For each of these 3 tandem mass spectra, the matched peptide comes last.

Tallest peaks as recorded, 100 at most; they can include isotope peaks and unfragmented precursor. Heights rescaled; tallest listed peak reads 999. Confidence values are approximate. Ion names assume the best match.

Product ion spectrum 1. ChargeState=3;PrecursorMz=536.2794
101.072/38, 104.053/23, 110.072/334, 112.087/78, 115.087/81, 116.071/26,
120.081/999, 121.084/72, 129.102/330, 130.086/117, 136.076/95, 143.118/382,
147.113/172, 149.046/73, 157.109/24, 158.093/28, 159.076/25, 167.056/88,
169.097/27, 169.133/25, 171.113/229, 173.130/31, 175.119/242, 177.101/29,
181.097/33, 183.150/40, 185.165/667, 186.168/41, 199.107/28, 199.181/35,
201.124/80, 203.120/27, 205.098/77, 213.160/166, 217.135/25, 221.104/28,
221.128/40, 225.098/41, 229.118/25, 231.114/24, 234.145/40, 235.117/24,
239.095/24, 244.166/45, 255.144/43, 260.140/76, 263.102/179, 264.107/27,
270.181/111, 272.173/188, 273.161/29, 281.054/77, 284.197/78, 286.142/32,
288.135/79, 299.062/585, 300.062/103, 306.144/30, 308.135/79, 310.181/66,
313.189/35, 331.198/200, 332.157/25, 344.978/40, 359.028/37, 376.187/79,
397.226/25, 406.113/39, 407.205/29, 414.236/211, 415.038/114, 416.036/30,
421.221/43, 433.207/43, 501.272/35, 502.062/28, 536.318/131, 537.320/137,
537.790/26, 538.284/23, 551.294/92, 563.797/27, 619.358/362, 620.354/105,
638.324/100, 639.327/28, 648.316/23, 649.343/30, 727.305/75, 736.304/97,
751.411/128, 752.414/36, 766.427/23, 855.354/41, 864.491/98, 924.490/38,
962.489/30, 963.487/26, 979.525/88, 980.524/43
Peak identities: {"147.113": "y1 +K", "234.145": "y2 +S", "331.198": "y3 +P", "736.304": "y6 +SHT(ph)", "213.160": "b2 +VL", "270.181": "b3 +G", "129.102": "y1-H2O", "130.086": "y1-NH3", "313.189": "y3-H2O", "414.236": "y4-H3PO4", "551.294": "y5-H3PO4", "638.324": "y6-H3PO4", "751.411": "y7-H3PO4", "864.491": "y8-H3PO4", "979.525": "y9-H3PO4", "563.797": "y10-H3PO4 2+", "185.165": "a2", "143.118": "internal LG-CO", "171.113": "internal LG", "173.130": "internal IS-CO", "201.124": "internal IS", "225.098": "internal SH", "229.118": "internal DL", "263.102": "internal FD", "284.197": "internal LGL", "376.187": "internal LFD", "406.113": "internal SHT(ph)", "433.207": "internal GLFD", "110.072": "imm. H", "120.081": "imm. F", "121.084": "imm. F isotope", "186.168": "a2 isotope", "264.107": "internal FD isotope", "639.327": "y6-H3PO4 isotope", "752.414": "y7-H3PO4 isotope", "980.524": "y9-H3PO4 isotope"}
First choice: VLGLFDLISHT(ph)PSK, 0.95 / VLGLFDLIS(ph)HTPSK, 0.05
Too few site-determining ions to place the modification firmly.

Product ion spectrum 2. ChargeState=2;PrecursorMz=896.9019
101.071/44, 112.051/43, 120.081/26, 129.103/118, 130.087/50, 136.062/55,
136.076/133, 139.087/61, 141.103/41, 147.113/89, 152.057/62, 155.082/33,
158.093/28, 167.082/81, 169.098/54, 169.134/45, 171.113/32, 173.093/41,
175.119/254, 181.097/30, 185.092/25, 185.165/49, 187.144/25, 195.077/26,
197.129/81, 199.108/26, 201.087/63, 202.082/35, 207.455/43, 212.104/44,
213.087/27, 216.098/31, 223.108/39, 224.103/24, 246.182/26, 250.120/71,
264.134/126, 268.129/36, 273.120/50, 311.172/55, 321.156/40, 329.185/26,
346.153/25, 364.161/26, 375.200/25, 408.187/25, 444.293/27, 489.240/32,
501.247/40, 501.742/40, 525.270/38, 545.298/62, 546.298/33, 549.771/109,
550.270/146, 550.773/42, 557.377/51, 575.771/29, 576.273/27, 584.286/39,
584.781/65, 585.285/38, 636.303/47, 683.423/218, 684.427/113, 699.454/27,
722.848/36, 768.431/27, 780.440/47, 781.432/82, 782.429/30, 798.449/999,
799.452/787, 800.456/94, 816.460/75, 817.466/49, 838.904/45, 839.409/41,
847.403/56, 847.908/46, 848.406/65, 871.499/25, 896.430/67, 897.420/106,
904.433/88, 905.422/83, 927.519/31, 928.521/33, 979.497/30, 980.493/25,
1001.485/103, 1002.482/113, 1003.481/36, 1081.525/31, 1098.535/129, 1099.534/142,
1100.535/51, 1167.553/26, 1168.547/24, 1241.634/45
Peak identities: {"175.119": "y1 +R", "375.200": "y3 +AE", "489.240": "y4 +N", "636.303": "y5 +F", "847.403": "y7 +PN", "904.433": "y8 +G", "1001.485": "y9 +P", "501.247": "y9 2+", "1098.535": "y10 +P", "549.771": "y10 2+", "158.093": "y1-NH3", "1081.525": "y10-NH3", "1167.553": "y11-H2O", "584.286": "y11-H2O 2+", "584.781": "y11-NH3 2+", "197.129": "b2-H3PO4", "311.172": "b3-H3PO4", "120.081": "imm. F", "550.270": "y10 2+ isotope", "550.773": "y10 2+ 2nd isotope", "585.285": "y11-NH3 2+ isotope", "848.406": "y7 isotope", "1002.482": "y9 isotope", "1003.481": "y9 2nd isotope", "1099.534": "y10 isotope", "1100.535": "y10 2nd isotope", "1168.547": "y11-H2O isotope"}
First choice: LT(ph)NPTSPPGPNFNAER picked at isotope +1, 0.90

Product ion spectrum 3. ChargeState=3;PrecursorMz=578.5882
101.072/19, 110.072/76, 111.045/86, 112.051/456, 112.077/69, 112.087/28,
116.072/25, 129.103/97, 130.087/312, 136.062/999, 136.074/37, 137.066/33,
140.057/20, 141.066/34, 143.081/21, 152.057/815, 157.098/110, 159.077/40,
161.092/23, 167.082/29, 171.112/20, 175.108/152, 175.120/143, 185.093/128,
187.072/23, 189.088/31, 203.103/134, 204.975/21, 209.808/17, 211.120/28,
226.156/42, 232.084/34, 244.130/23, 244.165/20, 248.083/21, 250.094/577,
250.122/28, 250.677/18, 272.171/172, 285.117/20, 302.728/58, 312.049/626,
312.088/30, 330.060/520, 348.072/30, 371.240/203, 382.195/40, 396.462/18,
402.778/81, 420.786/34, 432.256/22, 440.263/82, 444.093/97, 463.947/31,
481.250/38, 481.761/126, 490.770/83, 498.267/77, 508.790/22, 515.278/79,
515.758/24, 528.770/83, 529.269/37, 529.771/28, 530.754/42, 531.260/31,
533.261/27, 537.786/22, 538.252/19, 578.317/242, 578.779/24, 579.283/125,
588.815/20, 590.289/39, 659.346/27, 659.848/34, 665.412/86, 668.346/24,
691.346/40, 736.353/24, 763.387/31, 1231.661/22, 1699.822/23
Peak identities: {"175.120": "y1 +R", "371.240": "y3 +PV", "763.387": "y6 +PKS(ph)", "382.195": "y6 2+", "481.250": "y8 2+ +PT", "203.103": "b2 +TT", "440.263": "y4-H3PO4", "665.412": "y6-H3PO4", "432.256": "y8-H3PO4 2+", "515.758": "y9-H3PO4 2+", "185.093": "b2-H2O", "175.108": "a2", "112.087": "imm. R-NH3"}
First choice: TTTSNTS(ph)PTPKS(ph)PVR, 0.85

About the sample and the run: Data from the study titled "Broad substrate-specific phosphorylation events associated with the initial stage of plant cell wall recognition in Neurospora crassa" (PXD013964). Taxon: Neurospora crassa. The protein sample was treated with trypsin for digestion. The instrument was Q Exactive.